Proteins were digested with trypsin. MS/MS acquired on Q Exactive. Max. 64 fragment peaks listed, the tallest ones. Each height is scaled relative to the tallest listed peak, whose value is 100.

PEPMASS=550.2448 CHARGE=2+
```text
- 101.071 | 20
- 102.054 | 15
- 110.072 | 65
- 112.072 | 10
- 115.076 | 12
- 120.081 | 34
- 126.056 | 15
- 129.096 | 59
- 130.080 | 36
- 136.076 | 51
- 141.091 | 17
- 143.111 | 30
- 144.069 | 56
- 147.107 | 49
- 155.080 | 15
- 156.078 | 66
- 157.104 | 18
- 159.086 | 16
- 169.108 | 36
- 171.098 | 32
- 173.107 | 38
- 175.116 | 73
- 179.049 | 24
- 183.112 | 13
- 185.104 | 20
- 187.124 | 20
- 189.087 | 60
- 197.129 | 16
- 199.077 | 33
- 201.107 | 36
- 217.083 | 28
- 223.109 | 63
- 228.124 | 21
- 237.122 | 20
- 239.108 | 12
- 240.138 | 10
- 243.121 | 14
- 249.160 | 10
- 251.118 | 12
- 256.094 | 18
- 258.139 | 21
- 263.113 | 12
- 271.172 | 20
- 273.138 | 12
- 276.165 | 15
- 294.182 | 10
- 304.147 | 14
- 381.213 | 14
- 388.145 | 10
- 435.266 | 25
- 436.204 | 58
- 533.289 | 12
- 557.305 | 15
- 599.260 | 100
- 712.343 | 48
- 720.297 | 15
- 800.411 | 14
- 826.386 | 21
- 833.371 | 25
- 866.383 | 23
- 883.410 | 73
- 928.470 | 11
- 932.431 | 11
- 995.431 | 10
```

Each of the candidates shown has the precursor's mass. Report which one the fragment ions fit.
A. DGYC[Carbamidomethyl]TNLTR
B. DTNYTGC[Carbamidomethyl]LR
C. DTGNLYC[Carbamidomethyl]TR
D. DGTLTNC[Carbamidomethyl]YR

C.

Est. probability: 99%
Assignments:
175.116  y1
276.165  y2
599.260  y4
712.343  y5
826.386  y6
883.410  y7
217.083  b2
388.145  b4
866.383  y7-17
256.094  b3-18
189.087  a2
136.076  imm Y